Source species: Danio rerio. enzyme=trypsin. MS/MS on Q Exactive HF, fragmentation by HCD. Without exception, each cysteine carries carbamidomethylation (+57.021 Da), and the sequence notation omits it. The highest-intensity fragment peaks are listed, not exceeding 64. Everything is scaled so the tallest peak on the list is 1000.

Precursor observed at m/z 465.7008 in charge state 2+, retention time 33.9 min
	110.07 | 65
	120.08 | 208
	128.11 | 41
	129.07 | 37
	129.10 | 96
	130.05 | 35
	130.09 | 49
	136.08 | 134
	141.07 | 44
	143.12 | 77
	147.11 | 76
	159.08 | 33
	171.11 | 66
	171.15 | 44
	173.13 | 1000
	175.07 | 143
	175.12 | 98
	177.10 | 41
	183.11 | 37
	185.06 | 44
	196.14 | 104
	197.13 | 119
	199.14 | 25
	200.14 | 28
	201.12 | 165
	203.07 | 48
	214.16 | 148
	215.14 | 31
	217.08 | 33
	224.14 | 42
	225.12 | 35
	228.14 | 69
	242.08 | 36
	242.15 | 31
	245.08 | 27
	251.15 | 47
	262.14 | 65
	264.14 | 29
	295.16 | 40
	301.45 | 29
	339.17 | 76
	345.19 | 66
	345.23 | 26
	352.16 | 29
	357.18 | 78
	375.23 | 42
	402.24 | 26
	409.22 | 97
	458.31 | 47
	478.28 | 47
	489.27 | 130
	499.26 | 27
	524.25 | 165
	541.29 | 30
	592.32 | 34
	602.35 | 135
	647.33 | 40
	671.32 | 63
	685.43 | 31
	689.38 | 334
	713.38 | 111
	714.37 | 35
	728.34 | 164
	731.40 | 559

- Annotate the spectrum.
  175.12 -> y1; 409.22 -> y3; 524.25 -> y4; 671.32 -> y5; 728.34 -> y6; 203.07 -> b2; 185.06 -> b2-H2O; 242.08 -> b3-H2O; 175.07 -> a2; 120.08 -> immonium F

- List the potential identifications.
  1. DSGFDFSR | 0.99

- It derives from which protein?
  Xylulose kinase isoform X1 (xylb, A0AC58IPT1), residues 80 to 87.